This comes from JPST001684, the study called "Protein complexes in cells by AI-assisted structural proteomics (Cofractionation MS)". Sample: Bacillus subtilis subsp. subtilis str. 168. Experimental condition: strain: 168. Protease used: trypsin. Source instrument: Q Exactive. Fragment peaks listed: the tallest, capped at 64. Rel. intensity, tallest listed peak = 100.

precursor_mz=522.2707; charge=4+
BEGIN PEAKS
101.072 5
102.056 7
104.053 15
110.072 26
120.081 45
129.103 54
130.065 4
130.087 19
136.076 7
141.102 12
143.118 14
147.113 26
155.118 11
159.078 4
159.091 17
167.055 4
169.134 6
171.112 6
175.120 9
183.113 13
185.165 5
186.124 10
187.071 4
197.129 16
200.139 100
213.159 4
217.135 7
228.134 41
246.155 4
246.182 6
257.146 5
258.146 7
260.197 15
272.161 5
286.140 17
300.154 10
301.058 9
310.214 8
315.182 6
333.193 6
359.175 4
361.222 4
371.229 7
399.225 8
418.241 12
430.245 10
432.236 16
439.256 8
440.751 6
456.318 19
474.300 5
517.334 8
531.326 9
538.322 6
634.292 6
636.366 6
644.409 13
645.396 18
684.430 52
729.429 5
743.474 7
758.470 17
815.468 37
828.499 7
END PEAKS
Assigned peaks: 147.113 -> y1 +K, 260.197 -> y2 +I, 456.318 -> y4 +PV, 729.429 -> y6 +SW, 828.499 -> y7 +V, 186.124 -> b2 +GK, 333.193 -> b3 +F, 430.245 -> b4 +P, 129.103 -> y1-H2O, 130.087 -> y1-NH3, 315.182 -> b3-H2O, 310.214 -> internal PVI, 102.056 -> Imm-E, 104.053 -> Imm-M, 110.072 -> Imm-H, 120.081 -> Imm-F, 159.091 -> Imm-W
Best candidate: GKFPM[+15.9949]GMGGEHLVSWPVIK
Chance of being right: 60%
Not ruled out: GKFPMGM[+15.9949]GGEHLVSWPVIK (40%)
The site of the modification is ambiguous.
Protein: Agmatinase (speB, P70999) | Organism: Bacillus subtilis | Observed mass: 2085.054 Da